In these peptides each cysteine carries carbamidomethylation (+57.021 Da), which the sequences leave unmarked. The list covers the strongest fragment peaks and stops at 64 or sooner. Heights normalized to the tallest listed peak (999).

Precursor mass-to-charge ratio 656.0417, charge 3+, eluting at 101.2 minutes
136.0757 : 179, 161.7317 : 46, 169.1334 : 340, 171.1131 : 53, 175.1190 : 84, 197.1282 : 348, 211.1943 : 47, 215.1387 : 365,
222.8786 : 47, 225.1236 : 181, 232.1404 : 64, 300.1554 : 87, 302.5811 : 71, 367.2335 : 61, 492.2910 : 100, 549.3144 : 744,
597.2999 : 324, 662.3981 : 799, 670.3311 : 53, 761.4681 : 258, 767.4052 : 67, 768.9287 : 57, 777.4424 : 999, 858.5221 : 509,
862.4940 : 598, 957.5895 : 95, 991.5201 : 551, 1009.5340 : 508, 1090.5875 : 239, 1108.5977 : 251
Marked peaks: 777.4424 (y14++) | 662.3981 (y6) | 549.3144 (y5) | 862.4940 (y16++) | 991.5201 (b9-H2O) | 858.5221 (y8) | 1009.5340 (b9) | 215.1387 (a2) | 197.1282 (int PV) | 169.1334 (int PV-CO) | 597.2999 (int PVRED) | 761.4681 (y7) | 1108.5977 (b10) | 1090.5875 (b10-H2O) | 225.1236 (b2-H2O) | 492.2910 (y4) | 957.5895 (y9) | 300.1554 (b3) | 175.1190 (y1) | 232.1404 (y2) | 367.2335 (int GLPV) | 768.9287 (y14-NH3++) | 171.1131 (int LG)
Plausible peptides:
1. ELGLPVREDVPVIGFIGR, 0.99
PTMs: none | Formula: C90H148N24O25 | Calculated monoisotopic mass: 1965.1047 Da | Precursor mass error: -0.7 ppm | Cleavages seen: 11 of 17 | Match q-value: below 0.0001 | Protein match: Starch synthase, chloroplastic/amyloplastic (KK1_035665, A0A151RK25) | Order taken from the database: E1-L2, P5-D9, F15-I16

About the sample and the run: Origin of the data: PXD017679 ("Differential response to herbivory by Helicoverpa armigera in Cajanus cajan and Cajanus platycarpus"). The sample was sourced from Cajanus cajan. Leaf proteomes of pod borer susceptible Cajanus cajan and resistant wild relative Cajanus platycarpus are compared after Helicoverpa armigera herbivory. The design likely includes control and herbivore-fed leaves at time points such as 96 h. The sample: material: leaf. Enzymatic digestion was performed using trypsin. Instrument | Q Exactive HF.